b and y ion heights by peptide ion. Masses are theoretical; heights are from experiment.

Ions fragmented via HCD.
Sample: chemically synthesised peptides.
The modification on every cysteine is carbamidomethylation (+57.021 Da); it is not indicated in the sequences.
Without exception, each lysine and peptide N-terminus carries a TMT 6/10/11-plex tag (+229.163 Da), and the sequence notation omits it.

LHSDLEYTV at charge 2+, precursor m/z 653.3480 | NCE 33
110.071  1 imm(H),
118.086  2 y1,
219.134  23 y2,
341.690  37 b4++,
343.254  4 b1,
382.197  2 y3,
398.232  33 b5++,
462.753  100 b6++,
480.313  7 b2,
544.285  19 b7++,
567.345  3 b3,
594.809  6 b8++,
682.372  25 b4,
795.456  15 b5,
924.499  46 b6,
1087.562  9 b7

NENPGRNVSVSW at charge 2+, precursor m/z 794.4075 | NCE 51
205.097  20 y1,
292.129  11 y2,
344.213  45 b1,
449.241  6 b6++,
473.256  64 b2,
506.262  4 b7++,
558.283  1 y10++,
587.299  100 b3,
684.351  8 b4,
741.373  14 b5,
897.474  2 b6,
1001.516  3 y9,
1244.602  3 y11

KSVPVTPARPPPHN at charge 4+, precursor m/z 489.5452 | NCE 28
133.061  21 y1,
270.120  4 y2,
281.143  2 y5++,
294.218  4 b1++,
337.734  3 b2++,
367.172  2 y3,
387.268  36 b3++,
443.238  8 y8++,
464.225  2 y4,
465.634  100 b9+++,
493.762  3 y9++,
497.985  49 b10+++,
530.336  13 b11+++,
535.852  25 b6++,
561.278  13 y5,
562.687  23 b12+++,
591.823  10 y11++,
608.373  54 b13+++,
619.897  2 b8++,
885.469  6 y8,
986.517  2 y9

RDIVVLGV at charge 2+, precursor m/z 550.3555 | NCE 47
118.086  31 y1,
175.108  43 y2,
288.192  6 y3,
357.229  100 b4++,
386.271  23 b1,
387.260  3 y4,
406.763  46 b5++,
463.305  6 b6++,
501.298  66 b2,
614.382  60 b3,
713.451  97 b4,
714.440  26 y7,
812.519  26 b5

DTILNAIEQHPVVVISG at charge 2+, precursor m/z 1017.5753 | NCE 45
163.071  2 y2,
345.197  31 b1,
446.245  57 b2,
559.329  85 b3,
672.413  60 b4,
682.872  6 b10++,
731.399  4 b11++,
780.933  2 b12++,
786.456  81 b5,
857.493  100 b6,
970.577  33 b7,
1099.620  31 b8,
1227.678  16 b9,
1364.737  1 b10

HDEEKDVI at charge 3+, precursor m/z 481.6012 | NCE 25
132.102  9 y1,
231.170  6 y2,
306.153  11 b3++,
367.229  3 b1,
370.674  11 b4++,
549.303  17 b5++,
606.817  100 b6++,
656.351  43 b7++,
703.455  6 y4

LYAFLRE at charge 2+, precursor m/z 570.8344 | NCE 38
148.060  2 y1,
304.162  3 y2,
343.254  15 b1,
417.246  2 y3,
497.308  11 b6++,
506.318  100 b2,
564.314  3 y4,
577.355  28 b3,
635.351  5 y5,
724.423  29 b4,
798.414  13 y6,
837.507  8 b5

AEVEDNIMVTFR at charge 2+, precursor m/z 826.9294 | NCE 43
175.119  91 y1,
301.207  58 b1,
322.187  23 y2,
423.235  19 y3,
430.250  93 b2,
522.303  11 y4,
529.318  42 b3,
653.344  14 y5,
658.361  30 b4,
766.428  9 y6,
773.388  77 b5,
880.471  53 y7,
887.431  100 b6,
995.498  10 y8,
1000.515  23 b7,
1124.541  6 y9,
1131.555  9 b8,
1223.609  7 y10,
1352.651  3 y11

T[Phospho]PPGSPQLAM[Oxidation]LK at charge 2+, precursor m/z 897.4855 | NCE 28
376.276  8 y1,
411.184  100 b1,
489.360  3 y2,
636.395  2 y3,
692.397  22 y11++,
707.432  2 y4,
749.343  2 b5,
820.516  1 y5,
1045.628  5 y7,
1189.681  2 y9,
1286.734  3 y10,
1383.787  32 y11

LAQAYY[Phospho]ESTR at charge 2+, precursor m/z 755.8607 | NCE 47
175.119  100 y1,
276.167  29 y2,
343.254  88 b1,
363.199  38 y3,
414.291  67 b2,
492.241  9 y4,
542.350  78 b3,
613.387  58 b4,
735.271  4 y5,
776.450  18 b5,
898.334  3 y6,
969.371  3 y7,
1019.480  2 b6,
1168.467  1 y9

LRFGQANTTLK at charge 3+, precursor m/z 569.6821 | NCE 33
250.181  6 b2++,
352.226  9 b4++,
376.276  100 y1,
416.256  13 b5++,
451.774  9 b6++,
489.360  64 y2,
508.796  25 b7++,
559.319  26 b8++,
590.407  58 y3,
609.843  25 b9++,
666.385  9 b10++,
691.455  23 y4,
876.535  12 y6,
1331.763  6 b10